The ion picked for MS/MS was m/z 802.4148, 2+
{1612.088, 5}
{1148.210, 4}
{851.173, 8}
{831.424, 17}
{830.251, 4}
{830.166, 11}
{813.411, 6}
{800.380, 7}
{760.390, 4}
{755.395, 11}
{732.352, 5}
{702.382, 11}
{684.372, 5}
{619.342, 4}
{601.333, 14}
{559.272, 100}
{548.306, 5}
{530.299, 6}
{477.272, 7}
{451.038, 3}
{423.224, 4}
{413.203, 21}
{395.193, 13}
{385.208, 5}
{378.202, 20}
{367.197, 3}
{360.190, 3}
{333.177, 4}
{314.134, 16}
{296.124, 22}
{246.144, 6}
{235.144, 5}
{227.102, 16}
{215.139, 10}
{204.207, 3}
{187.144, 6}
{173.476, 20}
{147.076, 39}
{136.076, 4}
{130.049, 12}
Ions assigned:
147.076	y1
246.144	y2
333.177	y3
559.272	y5
755.395	y7
215.139	b2
378.202	b3
477.272	b4
548.306	b5
619.342	b6
130.049	y1-NH3
360.190	b3-H2O
530.299	b5-H2O
601.333	b6-H2O
702.382	b7-H2O
831.424	b8-H2O
187.144	a2
227.102	EP internal
296.124	PES-H2O internal
314.134	PES internal
413.203	VPES internal
423.224	EPVP internal
136.076	imm Y
Best candidate: TIYVAATEPVPESVQ, probability 0.99
Calculated monoisotopic mass: 1602.8141 Da; Error: +0.6 ppm; Intensity explained: 76%; Bond coverage: 10 of 14; From protein: Signaling lymphocytic activation molecule (SLAMF1, Q13291); Position in protein: 305-319; Residues whose order the peaks leave open: T1-I2, T7-E8, P9-V10, P11-E12

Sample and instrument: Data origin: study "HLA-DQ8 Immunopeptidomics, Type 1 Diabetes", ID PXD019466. The sample was taken from Homo sapiens. Take into account that no protease digestion was applied to these peptides. Spectrometer: Orbitrap Fusion.